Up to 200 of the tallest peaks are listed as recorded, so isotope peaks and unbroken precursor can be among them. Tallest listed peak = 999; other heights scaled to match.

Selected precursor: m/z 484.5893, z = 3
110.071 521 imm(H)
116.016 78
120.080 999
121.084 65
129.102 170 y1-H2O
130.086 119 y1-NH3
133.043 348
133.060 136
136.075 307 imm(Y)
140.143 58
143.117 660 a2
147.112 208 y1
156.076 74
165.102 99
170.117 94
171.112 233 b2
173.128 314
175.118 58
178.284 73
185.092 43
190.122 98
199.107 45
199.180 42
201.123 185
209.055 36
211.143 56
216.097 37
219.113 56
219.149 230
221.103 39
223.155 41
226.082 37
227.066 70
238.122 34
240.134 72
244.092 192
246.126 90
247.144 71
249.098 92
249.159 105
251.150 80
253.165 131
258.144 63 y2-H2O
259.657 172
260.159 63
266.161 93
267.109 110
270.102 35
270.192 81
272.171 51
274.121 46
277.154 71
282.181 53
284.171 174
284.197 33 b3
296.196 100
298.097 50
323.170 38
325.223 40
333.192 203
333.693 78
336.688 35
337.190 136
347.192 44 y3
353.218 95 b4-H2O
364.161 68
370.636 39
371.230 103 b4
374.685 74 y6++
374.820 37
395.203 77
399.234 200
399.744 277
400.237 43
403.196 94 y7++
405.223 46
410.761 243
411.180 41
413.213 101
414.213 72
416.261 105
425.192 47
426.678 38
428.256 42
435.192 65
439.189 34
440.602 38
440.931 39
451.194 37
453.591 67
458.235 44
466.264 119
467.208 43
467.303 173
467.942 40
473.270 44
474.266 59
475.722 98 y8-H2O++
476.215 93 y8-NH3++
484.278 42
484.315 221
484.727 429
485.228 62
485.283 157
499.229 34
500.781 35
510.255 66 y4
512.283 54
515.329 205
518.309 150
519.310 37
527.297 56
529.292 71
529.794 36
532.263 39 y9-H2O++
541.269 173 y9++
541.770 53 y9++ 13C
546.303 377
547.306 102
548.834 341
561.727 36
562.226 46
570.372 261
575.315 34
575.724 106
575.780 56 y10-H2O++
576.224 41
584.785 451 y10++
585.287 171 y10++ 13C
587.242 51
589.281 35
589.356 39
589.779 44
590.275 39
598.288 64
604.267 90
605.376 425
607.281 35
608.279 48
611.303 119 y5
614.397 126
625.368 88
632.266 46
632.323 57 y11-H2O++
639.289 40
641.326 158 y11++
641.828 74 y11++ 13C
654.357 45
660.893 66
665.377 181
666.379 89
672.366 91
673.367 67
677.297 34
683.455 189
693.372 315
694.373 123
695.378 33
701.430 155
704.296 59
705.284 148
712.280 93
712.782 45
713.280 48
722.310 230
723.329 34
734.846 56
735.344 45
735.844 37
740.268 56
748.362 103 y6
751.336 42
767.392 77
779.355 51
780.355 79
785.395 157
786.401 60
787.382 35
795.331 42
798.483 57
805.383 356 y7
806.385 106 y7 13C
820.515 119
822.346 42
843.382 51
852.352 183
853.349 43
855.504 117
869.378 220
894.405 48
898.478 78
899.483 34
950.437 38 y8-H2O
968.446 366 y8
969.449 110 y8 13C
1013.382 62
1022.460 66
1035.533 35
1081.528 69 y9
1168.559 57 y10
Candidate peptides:
1) GLLSLYGHTYAEK - very high
PTMs: none; Calculated mass: 1450.7456 Da; Mass error: +0.3 ppm; Intensity explained: 25%; Bond coverage: 10 of 12; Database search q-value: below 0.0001; Protein match: Zinc finger FYVE domain-containing protein 26 (ZFYVE26, Q68DK2); Location: 270-282; Observed mass: 1450.746 Da; Order not fixed by the main ion series: G1-L2, A11-E12

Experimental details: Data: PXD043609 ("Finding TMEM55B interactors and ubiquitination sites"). Species: Homo sapiens. Conditions of this sample: strain: U2OS; material: cells; genotype: overexpression of TMEM55B-GFP; extract: GFP immunoprecipitation, gel bands. The protease used was trypsin. MS2 spectra: HCD, acquired on Orbitrap Fusion Lumos.